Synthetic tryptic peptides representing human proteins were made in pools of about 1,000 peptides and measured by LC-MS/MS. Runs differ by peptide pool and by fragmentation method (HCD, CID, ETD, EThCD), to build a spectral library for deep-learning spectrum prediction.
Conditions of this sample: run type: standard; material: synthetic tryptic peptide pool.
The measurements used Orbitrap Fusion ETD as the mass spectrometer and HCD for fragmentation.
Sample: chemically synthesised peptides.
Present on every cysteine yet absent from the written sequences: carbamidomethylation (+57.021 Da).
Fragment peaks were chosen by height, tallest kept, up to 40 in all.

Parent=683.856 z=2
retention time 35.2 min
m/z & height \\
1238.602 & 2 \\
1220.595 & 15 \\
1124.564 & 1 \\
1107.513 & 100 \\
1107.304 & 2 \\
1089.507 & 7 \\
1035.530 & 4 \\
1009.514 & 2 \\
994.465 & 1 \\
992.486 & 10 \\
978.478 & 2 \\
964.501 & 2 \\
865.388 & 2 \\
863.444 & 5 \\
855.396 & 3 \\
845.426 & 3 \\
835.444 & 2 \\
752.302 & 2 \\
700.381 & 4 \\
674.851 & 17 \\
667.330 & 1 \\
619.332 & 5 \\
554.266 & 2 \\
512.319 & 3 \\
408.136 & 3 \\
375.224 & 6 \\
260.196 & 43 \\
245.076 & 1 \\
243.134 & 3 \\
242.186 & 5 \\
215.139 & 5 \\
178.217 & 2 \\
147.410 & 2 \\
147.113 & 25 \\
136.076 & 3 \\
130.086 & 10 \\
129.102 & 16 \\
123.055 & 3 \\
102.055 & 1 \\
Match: ELLRGMYEDLK, 99%
Matched intensity: 93% | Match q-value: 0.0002 | Precursor neutral mass: 1365.697 Da
Fragment ions: a1 102.055; y1-H2O 129.102; y1-NH3 130.086; immonium Y 136.076; y1 147.113; a2 215.139; y2-H2O 242.186; b2 243.134; internal ED 245.076; y2 260.196; y3 375.224; internal YED 408.136; b4 512.319; b9^2 554.266; y10^2 619.332; y5 667.330; parent-H2O^2 674.851; b6 700.381; a7 835.444; b7-H2O 845.426; y7 855.396; b7 863.444; a8 964.501; b8 992.486; y8-NH3 994.465; b9-H2O 1089.507; b9 1107.513; b10 1220.595